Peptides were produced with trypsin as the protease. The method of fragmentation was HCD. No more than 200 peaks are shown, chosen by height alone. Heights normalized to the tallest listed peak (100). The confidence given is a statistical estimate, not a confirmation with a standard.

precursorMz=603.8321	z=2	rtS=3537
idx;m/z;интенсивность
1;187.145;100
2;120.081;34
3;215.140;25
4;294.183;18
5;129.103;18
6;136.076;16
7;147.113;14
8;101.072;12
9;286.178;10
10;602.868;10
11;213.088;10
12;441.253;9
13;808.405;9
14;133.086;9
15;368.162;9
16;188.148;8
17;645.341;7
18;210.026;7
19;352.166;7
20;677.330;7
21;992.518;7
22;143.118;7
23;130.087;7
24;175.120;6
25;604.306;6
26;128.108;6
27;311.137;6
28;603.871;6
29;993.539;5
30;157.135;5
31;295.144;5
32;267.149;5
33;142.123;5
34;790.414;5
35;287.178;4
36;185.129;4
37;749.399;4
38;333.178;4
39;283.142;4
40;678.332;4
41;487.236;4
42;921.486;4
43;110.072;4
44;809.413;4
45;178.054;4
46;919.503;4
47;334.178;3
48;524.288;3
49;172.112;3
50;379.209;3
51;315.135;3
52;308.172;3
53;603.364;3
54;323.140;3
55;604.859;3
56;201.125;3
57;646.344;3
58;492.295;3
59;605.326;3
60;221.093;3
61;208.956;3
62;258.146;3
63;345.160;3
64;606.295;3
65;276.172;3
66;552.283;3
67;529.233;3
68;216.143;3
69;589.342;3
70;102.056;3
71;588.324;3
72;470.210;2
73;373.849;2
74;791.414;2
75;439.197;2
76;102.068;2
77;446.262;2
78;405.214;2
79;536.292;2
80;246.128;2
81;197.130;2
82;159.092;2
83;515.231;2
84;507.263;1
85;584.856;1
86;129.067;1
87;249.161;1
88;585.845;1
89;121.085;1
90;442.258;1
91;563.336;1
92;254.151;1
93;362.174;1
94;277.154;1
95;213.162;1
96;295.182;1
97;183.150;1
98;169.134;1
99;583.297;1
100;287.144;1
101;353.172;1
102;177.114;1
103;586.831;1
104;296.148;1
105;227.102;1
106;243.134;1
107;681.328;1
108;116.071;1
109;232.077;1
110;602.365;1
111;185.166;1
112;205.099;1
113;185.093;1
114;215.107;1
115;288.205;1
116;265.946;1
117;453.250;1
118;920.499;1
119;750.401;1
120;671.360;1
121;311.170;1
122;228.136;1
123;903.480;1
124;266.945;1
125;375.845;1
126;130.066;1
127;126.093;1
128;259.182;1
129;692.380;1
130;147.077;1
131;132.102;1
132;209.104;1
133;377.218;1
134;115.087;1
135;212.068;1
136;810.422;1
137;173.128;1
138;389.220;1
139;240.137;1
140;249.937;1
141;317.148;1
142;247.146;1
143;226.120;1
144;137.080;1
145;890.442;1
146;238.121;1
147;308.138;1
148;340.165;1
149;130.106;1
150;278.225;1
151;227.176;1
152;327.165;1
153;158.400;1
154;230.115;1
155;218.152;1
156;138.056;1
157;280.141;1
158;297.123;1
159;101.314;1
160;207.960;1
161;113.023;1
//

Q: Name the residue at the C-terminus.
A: Residue: lysine (K).

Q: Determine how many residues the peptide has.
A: It contains 10 residues.

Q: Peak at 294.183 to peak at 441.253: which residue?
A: Between the peaks lies a gap of 147.070, matching phenylalanine (F), for which the residue mass is 147.068.

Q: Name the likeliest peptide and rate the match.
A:
  TIALYGFFFK (confidence 99%)

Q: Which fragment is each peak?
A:
- 120.081: F immonium
- 121.085: F immonium iso1
- 129.103: y1-H2O
- 130.087: y1-NH3
- 130.106: y1-H2O iso1
- 136.076: Y immonium
- 137.080: Y immonium iso1
- 147.113: y1
- 157.135: IA-CO internal
- 185.129: IA internal
- 187.145: a2
- 188.148: a2 iso1
- 197.130: b2-H2O
- 205.099: GF internal
- 215.140: b2
- 216.143: b2 iso1
- 221.093: YG internal
- 267.149: FF-CO internal
- 276.172: y2-H2O
- 277.154: y2-NH3
- 286.178: b3
- 287.178: b3 iso1
- 294.183: y2
- 295.144: FF internal
- 296.148: FF internal iso1
- 334.178: LYG internal
- 352.166: GFF internal
- 353.172: GFF internal iso1
- 368.162: YGF internal
- 405.214: ALYG internal
- 441.253: y3
- 442.258: y3 iso1
- 515.231: YGFF internal
- 588.324: y4
- 645.341: y5
- 646.344: y5 iso1
- 808.405: y6
- 809.413: y6 iso1
- 810.422: y6 iso2
- 921.486: y7
- 992.518: y8

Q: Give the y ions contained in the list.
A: y1, y2, y3, y4, y5, y6, y7 and y8.